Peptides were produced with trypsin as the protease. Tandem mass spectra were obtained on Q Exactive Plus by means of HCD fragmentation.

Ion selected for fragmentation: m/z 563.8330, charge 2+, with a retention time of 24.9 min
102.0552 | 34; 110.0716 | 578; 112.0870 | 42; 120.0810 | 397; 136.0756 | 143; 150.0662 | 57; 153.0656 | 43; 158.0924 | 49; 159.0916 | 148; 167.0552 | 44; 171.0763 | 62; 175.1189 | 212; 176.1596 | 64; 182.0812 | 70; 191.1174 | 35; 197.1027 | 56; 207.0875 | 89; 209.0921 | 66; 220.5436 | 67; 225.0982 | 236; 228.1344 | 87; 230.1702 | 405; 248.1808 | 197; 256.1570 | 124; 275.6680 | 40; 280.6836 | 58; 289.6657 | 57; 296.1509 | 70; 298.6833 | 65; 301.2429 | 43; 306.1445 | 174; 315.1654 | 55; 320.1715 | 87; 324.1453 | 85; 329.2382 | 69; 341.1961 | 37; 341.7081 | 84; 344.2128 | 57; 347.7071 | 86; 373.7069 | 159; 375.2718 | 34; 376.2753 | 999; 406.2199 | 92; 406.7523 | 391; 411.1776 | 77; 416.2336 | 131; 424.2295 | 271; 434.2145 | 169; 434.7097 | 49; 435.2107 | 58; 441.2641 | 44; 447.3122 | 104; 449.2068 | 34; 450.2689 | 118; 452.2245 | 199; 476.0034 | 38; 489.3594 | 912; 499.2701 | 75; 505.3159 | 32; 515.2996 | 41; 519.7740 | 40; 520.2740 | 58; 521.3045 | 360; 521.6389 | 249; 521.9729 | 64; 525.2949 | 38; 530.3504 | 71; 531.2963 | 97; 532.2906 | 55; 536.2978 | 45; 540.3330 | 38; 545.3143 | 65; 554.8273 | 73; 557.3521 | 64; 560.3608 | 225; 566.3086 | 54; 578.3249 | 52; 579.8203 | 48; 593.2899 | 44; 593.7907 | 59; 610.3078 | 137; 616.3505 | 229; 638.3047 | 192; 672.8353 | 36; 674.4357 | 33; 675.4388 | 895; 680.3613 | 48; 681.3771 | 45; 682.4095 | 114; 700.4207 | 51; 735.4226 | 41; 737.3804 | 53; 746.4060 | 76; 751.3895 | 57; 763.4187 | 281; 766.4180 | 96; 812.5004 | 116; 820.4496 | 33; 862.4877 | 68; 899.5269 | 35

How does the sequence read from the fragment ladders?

Converting the precursor at m/z 563.8330 (2+) to neutral mass gives 1125.651 Da.

y ions: C-terminus first, starting mass water plus a proton (19.018):
y1 376.2753: +357.2575 = K(+229.16)
y2 489.3594: +113.0841 = L/I
y3 675.4388: +186.0794 = W
y4 812.5004: +137.0616 = H
y5 899.5269: +87.0265 = S
What remains between the final y ion and the whole peptide (MH+)? 227.13 = tentatively A + R, or L/I + N, or Q + V, order unknown

The b ladder begins at 1.007 (a proton) and is read from the N-terminus:
b? 228.1344: +227.1271 = tentatively A + R, or L/I + N, or Q + V, order unknown
b? 315.1654: +87.0310 = S
b? 452.2245: +137.0591 = H
b? 638.3047: +186.0802 = W
b? 751.3895: +113.0848 = L/I
What remains between the final b ion and the whole peptide (MH+, less water)? 357.26 = K(+229.16)

Combined: {227.1271}SHWLK[+229.1629]. These steps give only the mass of each gap. Read L as L or I.

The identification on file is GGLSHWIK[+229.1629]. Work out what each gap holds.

- GGL: calculated 227.127, observed 227.1271
The whole peptide comes to 1125.650 Da, against 1125.651 measured.

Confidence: 95%
Peak annotations: 376.2753 is y1, 489.3594 is y2, 675.4388 is y3, 812.5004 is y4, 406.7523 is y4²⁺, 899.5269 is y5, 450.2689 is y5²⁺, 228.1344 is b3, 315.1654 is b4, 452.2245 is b5, 638.3047 is b6, 751.3895 is b7, 441.2641 is y5-H2O²⁺, 434.2145 is b5-H2O, 424.2295 is a5, 610.3078 is a6, 554.8273 is precursor-H2O²⁺, 411.1776 is int SHW, 110.0716 is imm. H, 159.0916 is imm. W, 230.1702 is whole tag